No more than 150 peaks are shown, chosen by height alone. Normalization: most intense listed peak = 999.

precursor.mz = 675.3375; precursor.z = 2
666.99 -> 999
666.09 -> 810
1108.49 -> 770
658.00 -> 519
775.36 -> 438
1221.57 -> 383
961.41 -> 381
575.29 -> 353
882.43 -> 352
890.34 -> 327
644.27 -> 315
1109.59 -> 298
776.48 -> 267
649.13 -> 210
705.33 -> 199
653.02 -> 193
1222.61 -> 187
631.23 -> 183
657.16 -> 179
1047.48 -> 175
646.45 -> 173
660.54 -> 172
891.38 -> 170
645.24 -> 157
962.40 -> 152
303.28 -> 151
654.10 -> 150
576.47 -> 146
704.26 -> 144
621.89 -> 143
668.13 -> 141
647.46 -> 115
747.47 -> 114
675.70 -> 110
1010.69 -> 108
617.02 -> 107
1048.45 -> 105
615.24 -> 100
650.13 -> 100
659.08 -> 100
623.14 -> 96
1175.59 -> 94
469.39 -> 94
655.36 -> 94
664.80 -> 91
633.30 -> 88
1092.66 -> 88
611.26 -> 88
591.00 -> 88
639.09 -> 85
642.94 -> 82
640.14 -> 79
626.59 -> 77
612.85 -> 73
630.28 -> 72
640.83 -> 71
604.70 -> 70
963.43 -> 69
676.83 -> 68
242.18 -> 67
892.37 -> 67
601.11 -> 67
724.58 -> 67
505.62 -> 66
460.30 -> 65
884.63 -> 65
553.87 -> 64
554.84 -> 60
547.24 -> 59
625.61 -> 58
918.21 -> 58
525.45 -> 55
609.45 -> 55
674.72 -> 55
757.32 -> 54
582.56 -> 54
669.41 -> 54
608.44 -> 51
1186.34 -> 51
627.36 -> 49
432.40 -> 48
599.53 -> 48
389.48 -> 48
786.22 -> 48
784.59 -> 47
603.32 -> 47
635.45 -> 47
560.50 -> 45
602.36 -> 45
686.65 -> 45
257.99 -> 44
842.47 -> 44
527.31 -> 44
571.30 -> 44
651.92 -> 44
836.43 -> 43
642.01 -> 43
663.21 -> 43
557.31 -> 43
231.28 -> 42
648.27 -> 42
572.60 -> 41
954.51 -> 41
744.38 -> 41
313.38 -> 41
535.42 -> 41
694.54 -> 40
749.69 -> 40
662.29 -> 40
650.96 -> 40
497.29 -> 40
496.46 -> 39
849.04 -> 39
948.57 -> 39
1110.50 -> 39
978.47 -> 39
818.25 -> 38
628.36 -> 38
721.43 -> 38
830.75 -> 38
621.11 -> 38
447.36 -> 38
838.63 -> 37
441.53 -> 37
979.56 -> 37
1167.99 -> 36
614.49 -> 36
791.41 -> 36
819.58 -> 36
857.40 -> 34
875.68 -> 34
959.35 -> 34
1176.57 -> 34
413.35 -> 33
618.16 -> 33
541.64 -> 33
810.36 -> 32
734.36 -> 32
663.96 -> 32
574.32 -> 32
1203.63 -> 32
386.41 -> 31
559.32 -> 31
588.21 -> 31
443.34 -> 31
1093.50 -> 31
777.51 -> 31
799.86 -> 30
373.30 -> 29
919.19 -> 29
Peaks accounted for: 666.09 = parent-18^2+, 1108.49 = y9, 775.36 = y6, 1221.57 = y10, 961.41 = y8, 575.29 = y4 or b5, 890.34 = y7, 1109.59 = y9 iso1, 776.48 = y6 iso1, 1222.61 = y10 iso1, 1047.48 = b9, 646.45 = b6, 891.38 = y7 iso1, 962.40 = y8 iso1, 303.28 = y2, 704.26 = y5, 1048.45 = b9 iso1, 1175.59 = b10, 611.26 = y10^2+, 242.18 = b2, 460.30 = b4, 1176.57 = b10 iso1, 443.34 = b4-17
Rank 1: KLFADAEE(me)EQR
Match probability: 50%
Other candidates: KLFADAE(me)EEQR (30%); KLFADAEEE(me)QR (5%)
The fragments leave the site open.
Protein match: Vesicle-fusing ATPase (Nsf, P46460)
Precursor neutral mass: 1348.660 Da

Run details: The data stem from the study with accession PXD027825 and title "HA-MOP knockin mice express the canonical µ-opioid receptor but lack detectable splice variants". The sample originates from Mus musculus. HA-tagged mu-opioid receptor (HA-MOP) knock-in mice were used to immunoisolate the receptor from brain, to map agonist-induced phosphorylation and to look for peptides of proposed C-terminal splice variants. Mice received saline, morphine, fentanyl or etonitazene, and the HA-MOP gel band of each brain immunoprecipitate was analysed by repeated nanoLC-MS/MS injections. Sample conditions: material: brain HA immunoprecipitate, HA-MOP gel band; genotype: HA-MOP knock-in (HA-tagged Oprm1); treatment: morphine; dose: 30 mg/kg i.p; time: 30 min; extract: anti-HA immunoprecipitation, in-gel tryptic digest. Peptides were generated by digestion with trypsin. Setup: LTQ Orbitrap Velos, CID. Fragment masses are of low resolution, good to about 0.5 m/z.